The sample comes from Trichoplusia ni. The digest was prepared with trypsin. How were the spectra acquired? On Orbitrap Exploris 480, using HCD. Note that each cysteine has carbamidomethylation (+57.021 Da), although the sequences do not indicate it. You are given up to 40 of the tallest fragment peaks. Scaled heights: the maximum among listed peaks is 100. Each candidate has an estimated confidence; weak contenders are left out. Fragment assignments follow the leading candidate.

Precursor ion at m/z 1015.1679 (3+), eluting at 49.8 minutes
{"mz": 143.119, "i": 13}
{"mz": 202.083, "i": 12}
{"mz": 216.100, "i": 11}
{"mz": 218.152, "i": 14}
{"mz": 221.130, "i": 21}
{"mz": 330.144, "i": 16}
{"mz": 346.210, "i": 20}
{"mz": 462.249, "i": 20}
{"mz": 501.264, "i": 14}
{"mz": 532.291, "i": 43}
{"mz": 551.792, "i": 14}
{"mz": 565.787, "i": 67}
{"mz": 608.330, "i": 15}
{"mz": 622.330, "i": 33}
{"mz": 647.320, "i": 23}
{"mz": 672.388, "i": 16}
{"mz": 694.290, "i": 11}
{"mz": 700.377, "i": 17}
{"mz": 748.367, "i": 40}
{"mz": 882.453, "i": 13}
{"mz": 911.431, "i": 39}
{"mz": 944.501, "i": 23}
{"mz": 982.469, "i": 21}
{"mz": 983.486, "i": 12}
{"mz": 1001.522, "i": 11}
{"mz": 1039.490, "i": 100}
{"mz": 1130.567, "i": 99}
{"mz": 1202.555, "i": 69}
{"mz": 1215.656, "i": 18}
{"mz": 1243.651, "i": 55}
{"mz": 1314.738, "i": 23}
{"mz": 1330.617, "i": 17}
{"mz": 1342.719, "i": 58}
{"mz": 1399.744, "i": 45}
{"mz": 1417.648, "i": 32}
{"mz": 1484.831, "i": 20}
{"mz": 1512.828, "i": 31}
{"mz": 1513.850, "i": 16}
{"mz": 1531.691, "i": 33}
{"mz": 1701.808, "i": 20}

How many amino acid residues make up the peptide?
28 amino acid residues.

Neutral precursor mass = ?
3042.482 Da, which is the difference m/z − 1.00728 multiplied by 3.

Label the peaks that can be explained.
int. NS: 202.083
int. SQ: 216.100
y2: 218.152
a2: 221.130
int. NSQ: 330.144
y3: 346.210
b4: 462.249
b10++: 501.264
y4: 532.291
b11++: 565.787
b12++: 622.330
y5: 647.320
b6: 672.388
b14++: 700.377
y6: 748.367
y7: 911.431
b9: 944.501
y8: 982.469
b10: 1001.522
y9: 1039.490
b11: 1130.567
y10: 1202.555
a12: 1215.656
b12: 1243.651
y11: 1330.617
b13: 1342.719
b14: 1399.744
y12: 1417.648
a15: 1484.831
b15: 1512.828
y13: 1531.691
y15: 1701.808

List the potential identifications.
1. TFGRPISGQGEIVGINSQYGAYTDWQAK	near certain

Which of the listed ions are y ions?
y2, y3, y4, y5, y6, y7, y8, y9, y10, y11, y12, y13 and y15.

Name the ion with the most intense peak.
The peak at m/z 1039.490 is assigned to y9, which represents the last 9 residues (GAYTDWQAK), charge 1+.